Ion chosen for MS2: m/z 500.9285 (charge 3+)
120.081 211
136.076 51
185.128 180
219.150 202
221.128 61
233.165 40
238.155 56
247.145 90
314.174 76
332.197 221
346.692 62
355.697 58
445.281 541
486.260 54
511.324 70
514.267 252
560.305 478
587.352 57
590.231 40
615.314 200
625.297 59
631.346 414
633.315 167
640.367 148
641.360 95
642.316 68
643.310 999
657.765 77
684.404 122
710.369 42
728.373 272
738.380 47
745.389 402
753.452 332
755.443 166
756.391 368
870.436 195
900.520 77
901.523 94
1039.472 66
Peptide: AR[Label:13C(6)15N(4)]FEELNADLFR[Label:13C(6)15N(4)]
Chance of being right: 99%
Modified residues: a heavy SILAC label on R2 and a heavy SILAC label on R12
Monoisotopic mass: 1499.7636 Da
Precursor mass error: +0.1 ppm
Intensity explained: 66%
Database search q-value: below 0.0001
Observed mass: 1499.764 Da
Assignments:
- 120.08: F immonium
- 185.13: y1
- 221.13: b2-17
- 238.16: b2
- 332.20: y2
- 445.28: y3
- 514.27: b4
- 560.31: y4
- 615.31: a5
- 625.30: b5-18
- 631.35: y5
- 643.31: b5
- 738.38: b6-18
- 745.39: y6
- 756.39: b6
- 870.44: b7
- 1039.47: b9-17

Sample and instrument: Biological source: Homo sapiens. Experimental condition: strain: PC-3; material: cells; extract: streptavidin pull-down of APEX-biotinylated proteins; silac mix: light empty-vector APEX control and heavy APEX-G3BP1. Proteins were subjected to digestion with trypsin. Instrument: Orbitrap Fusion Lumos; fragmentation: HCD.